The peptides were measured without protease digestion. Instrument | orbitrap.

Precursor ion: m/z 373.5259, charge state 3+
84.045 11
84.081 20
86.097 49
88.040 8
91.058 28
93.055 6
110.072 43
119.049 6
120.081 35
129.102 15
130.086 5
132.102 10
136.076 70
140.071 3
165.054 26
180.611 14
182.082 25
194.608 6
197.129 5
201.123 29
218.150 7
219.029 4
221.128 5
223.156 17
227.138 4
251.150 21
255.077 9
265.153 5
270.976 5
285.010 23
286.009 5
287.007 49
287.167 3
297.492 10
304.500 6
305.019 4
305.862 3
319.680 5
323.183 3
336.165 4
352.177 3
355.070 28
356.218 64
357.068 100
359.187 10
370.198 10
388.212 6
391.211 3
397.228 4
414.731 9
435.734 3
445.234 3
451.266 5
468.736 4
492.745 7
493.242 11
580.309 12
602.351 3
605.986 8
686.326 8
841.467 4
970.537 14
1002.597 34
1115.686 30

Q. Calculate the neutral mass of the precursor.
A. 1117.556 Da, found by subtracting 1.00728 from the m/z and multiplying the difference by 3.

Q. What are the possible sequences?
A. QTTAHELRY - 0.95

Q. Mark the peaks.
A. 182.082: y1+; 451.266: y3+; 580.309: y4+; 359.187: y5++; 445.234: y7++; 84.045: imm(E-H2O); 86.097: imm(L/I); 110.072: imm(H); 136.076: imm(Y)